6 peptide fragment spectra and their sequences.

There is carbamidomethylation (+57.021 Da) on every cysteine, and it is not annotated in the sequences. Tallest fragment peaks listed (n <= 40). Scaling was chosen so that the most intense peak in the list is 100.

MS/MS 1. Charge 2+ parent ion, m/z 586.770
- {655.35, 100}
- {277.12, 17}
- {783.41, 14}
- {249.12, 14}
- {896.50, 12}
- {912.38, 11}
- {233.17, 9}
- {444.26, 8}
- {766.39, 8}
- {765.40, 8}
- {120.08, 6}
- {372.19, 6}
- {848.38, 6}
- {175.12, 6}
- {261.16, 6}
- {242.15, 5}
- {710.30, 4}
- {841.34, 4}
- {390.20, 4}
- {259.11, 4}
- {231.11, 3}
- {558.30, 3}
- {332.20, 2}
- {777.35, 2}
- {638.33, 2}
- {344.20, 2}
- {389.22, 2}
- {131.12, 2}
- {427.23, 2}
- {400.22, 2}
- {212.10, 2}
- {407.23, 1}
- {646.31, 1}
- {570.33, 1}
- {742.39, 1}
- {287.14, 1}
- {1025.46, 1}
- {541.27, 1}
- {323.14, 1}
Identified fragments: 710.30 = y6, 841.34 = y7, 912.38 = y8, 1025.46 = y9, 261.16 = b2, 332.20 = b3, 646.31 = y6-CH4SO, 777.35 = y7-CH4SO, 848.38 = y8-CH4SO, 233.17 = a2, 120.08 = imm. F
Ranked matches: {"FLAMGTM(+15.99)EEK": "90%"}
Molecular formula: C50H81N11O17S2

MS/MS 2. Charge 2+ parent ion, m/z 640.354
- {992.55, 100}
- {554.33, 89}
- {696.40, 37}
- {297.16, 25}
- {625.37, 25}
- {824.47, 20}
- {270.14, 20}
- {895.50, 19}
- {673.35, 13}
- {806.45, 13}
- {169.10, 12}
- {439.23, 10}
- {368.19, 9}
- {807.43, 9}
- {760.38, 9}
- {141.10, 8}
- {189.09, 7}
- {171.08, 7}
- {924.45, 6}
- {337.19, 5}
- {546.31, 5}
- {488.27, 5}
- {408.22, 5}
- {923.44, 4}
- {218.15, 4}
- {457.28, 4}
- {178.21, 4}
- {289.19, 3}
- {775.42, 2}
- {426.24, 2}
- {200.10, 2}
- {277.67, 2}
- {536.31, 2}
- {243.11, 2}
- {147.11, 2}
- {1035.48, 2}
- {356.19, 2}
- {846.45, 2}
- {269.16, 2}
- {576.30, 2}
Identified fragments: 147.11 = y1, 218.15 = y2, 289.19 = y3, 457.28 = y5, 554.33 = y6, 625.37 = y7, 696.40 = y8, 824.47 = y9, 895.50 = y10, 992.55 = y11, 546.31 = y12²⁺, 189.09 = b2, 807.43 = y9-NH3, 488.27 = y11-NH3²⁺, 171.08 = b2-H2O, 270.14 = b3-H2O, 141.10 = int PA-CO, 169.10 = int PA, 200.10 = int AQ, 297.16 = int PAQ, 337.19 = int AAPP, 368.19 = int PAQA, 408.22 = int PPAAA, 439.23 = int PAQAA
Ranked matches: {"STVPAQAAPPAAAK": "99%"}
Molecular formula: C56H94N16O18

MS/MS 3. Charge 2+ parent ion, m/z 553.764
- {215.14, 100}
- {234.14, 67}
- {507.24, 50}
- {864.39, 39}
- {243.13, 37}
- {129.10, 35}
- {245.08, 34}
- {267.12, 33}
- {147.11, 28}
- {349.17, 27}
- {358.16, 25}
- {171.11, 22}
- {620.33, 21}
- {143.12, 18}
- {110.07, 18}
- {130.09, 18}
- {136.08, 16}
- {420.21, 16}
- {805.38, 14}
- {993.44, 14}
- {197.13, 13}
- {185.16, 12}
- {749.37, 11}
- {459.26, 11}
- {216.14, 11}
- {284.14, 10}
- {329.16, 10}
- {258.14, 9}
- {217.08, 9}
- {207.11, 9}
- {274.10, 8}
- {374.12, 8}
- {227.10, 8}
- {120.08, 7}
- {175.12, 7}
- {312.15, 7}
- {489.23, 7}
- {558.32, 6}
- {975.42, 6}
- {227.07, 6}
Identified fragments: 147.11 = y1, 234.14 = y2, 349.17 = y3, 420.21 = y4, 507.24 = y5, 620.33 = y6, 749.37 = y7, 864.39 = y8, 993.44 = y9, 243.13 = b2, 358.16 = b3, 129.10 = y1-H2O, 130.09 = y1-NH3, 216.14 = y2-H2O, 489.23 = y5-H2O, 975.42 = y9-H2O, 215.14 = a2, 217.08 = int ED-CO, 227.07 = int ED-H2O, 245.08 = int ED, 274.10 = int SAD, 374.12 = int EDE
Ranked matches: {"LEDEISADSK": "99%"}
Molecular formula: C45H75N11O21

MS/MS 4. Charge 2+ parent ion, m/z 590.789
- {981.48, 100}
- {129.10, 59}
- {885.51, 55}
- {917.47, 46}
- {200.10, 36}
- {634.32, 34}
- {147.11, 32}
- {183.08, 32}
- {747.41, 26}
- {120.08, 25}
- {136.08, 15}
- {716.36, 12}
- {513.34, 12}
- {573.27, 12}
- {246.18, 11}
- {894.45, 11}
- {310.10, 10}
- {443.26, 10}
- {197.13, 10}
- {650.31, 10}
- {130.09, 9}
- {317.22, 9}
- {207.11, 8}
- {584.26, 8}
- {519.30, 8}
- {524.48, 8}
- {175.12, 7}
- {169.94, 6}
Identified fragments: 147.11 = y1, 246.18 = y2, 519.30 = y4, 634.32 = y5, 747.41 = y6, 894.45 = y7, 981.48 = y8, 200.10 = b2, 129.10 = y1-H2O, 130.09 = y1-NH3, 183.08 = b2-NH3
Ranked matches: {"AQSM(+15.99)IDCLVK": "99%"}
Molecular formula: C48H85N13O17S2

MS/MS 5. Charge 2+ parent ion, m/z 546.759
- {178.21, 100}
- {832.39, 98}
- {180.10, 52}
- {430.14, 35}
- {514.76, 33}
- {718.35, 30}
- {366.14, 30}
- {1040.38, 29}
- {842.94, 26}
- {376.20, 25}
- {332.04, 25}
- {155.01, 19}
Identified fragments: 376.20 = y3, 718.35 = y6, 832.39 = y7, 514.76 = parent-CH4SO²⁺
Ranked matches: {"IM(+15.99)NNIDSNR": "90%"}
Molecular formula: C42H73N15O17S

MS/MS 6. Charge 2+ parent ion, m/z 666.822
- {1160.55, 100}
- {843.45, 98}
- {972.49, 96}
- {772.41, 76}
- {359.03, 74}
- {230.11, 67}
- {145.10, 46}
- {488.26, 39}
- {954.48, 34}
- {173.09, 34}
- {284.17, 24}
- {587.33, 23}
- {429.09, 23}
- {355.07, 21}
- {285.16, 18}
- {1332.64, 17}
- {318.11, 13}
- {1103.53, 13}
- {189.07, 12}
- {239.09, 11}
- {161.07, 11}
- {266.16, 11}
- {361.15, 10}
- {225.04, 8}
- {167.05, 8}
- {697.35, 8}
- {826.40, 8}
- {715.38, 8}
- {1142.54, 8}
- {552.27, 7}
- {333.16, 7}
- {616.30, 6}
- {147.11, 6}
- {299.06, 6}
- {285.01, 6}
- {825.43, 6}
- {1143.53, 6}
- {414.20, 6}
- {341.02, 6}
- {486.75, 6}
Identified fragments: 147.11 = y1, 284.17 = y2, 488.26 = y4, 587.33 = y5, 772.41 = y7, 843.45 = y8, 972.49 = y9, 486.75 = y9²⁺, 1103.53 = y10, 552.27 = y10²⁺, 1160.55 = y11, 616.30 = y12²⁺, 173.09 = b2, 230.11 = b3, 361.15 = b4, 266.16 = y2-H2O, 954.48 = y9-H2O, 1142.54 = y11-H2O, 1143.53 = y11-NH3, 145.10 = a2, 333.16 = a4, 1332.64 = parent, 161.07 = int GM-CO, 189.07 = int GM, 285.16 = int GQV, 318.11 = int GME
Ranked matches: {"TAGMEAGQVGFHK": "99%"}
Molecular formula: C57H89N17O18S

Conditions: The study's record names Spodoptera frugiperda and Trichoplusia ni. Proteins were cut into peptides with trypsin. Processing: isotope clusters collapsed and converted to charge 1; other peaks left as measured.